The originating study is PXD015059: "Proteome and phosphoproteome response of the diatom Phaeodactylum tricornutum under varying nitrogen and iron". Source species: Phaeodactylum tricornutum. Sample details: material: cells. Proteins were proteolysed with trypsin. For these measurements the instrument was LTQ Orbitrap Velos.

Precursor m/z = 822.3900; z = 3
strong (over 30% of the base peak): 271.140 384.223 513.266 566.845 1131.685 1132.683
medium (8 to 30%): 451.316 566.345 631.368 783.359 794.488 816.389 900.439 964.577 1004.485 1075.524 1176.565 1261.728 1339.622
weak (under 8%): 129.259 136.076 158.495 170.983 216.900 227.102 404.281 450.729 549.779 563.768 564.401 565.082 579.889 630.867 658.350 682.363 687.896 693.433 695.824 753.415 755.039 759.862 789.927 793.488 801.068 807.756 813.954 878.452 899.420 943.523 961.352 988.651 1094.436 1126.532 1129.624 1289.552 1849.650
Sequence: [+304.2054]-VSFDM[+15.9949]PEYTADC[+57.0215]DGLGVLR [fairly confident]
Modifications: an iTRAQ 8-plex tag on the N-terminus, oxidation on M5 and carbamidomethylation on C12
Formula: C99[13C]7H165N26[15N]O36S2
Calculated monoisotopic mass: 2464.1557 Da
Mass error: -3.1 ppm
Interpreted peaks: 900.439 b5; 1004.485 y9; 1176.565 y11; 1075.524 y10; 1339.622 y12; 816.389 precursor-H2O 3+; 783.359 y14 2+; 1126.532 b7; 404.281 b1; 753.415 b4; 136.076 imm(Y)